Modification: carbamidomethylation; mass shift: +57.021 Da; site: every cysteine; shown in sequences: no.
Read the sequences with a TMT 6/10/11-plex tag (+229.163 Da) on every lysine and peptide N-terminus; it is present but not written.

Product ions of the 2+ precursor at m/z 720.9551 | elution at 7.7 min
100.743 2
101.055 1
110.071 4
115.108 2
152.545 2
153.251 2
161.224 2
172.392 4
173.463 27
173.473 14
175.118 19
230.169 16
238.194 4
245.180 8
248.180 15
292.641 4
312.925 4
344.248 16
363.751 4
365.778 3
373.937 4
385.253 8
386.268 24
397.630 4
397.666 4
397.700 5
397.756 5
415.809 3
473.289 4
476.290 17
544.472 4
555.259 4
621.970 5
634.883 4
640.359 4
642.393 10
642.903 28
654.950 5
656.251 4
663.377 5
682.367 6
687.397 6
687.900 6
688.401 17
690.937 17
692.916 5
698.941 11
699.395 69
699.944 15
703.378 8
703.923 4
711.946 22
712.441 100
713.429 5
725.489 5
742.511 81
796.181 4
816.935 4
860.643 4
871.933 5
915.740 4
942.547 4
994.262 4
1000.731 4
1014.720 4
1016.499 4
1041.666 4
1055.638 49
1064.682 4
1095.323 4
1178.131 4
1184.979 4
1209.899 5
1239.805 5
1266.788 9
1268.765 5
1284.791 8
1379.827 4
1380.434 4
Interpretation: RPTDKPLR (confidence 0.75)
Observed mass: 1439.896 Da
Identified fragments: y1 175.118, tag ion 230.169, y3 385.253, b1 386.268, internal-DK 473.289, b4-NH3 682.367, b4 699.395, parent-H2O++ 711.946, parent-NH3++ 712.441, y4-NH3 725.489, y4 742.511, y7 1055.638, b7 1266.788

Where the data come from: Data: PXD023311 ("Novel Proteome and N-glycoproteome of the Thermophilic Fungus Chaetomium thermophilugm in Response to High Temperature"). Species of origin: Thermochaetoides thermophila. Sample details: strain: CGMCC 3.17990; material: mycelium; medium: CCM medium; time: 3 days growth; temperature: 30, 50 and 55 °C mixed in one TMT set; fraction: 10. The digestion used trypsin. Spectra were acquired by HCD fragmentation; the instrument was Q Exactive Plus.